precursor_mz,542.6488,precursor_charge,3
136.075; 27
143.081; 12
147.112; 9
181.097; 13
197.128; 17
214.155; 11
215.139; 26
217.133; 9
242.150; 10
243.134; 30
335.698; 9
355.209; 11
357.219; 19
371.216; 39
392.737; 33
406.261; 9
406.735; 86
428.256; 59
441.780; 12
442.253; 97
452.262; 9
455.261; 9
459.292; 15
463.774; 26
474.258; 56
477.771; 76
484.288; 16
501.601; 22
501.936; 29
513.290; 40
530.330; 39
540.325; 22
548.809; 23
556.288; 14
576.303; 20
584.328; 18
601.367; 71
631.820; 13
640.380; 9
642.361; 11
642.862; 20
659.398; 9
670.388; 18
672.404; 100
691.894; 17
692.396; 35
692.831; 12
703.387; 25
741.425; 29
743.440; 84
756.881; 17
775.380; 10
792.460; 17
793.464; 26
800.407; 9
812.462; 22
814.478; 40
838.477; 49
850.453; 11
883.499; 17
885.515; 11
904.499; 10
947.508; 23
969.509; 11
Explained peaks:
| m/z | ion |
|---|---|
| 147.112 | y1+ +K |
| 459.292 | y4+ +LQA |
| 530.330 | y5+ +A |
| 601.367 | y6+ +A |
| 672.404 | y7+ +A |
| 743.440 | y8+ +A |
| 814.478 | y9+ +A |
| 885.515 | y10+ +A |
| 484.288 | b4+ |
| 670.388 | b5+ +K(cm) |
| 335.698 | b5++ |
| 741.425 | b6+ +A |
| 371.216 | b6++ |
| 812.462 | b7+ +A |
| 406.735 | b7++ |
| 883.499 | b8+ +A |
| 442.253 | b8++ |
| 477.771 | b9++ +A |
| 513.290 | b10++ +A |
| 548.809 | b11++ +A |
| 584.328 | b12++ +A |
| 143.081 | int(AA) |
| 214.155 | int(LQ-CO) |
| 242.150 | int(LQ) |
Ranking:
1. LRVDK(cm)AAAAAAALQAK (medium, 75%)

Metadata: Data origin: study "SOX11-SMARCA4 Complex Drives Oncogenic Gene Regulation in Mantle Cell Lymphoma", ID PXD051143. The sample originates from Homo sapiens. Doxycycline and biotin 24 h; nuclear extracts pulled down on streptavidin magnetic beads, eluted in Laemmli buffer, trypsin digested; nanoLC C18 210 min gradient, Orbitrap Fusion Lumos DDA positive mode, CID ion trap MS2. Recorded for this sample: strain: JVM2; material: nuclear protein extract; genotype: BioID2-SOX11 fusion; treatment: doxycycline 0.1 ug/mL and biotin 50 uM; time: 24 h; extract: streptavidin pull-down of biotinylated proteins. Protease: trypsin. Data were collected with HCD fragmentation on Orbitrap Fusion Lumos.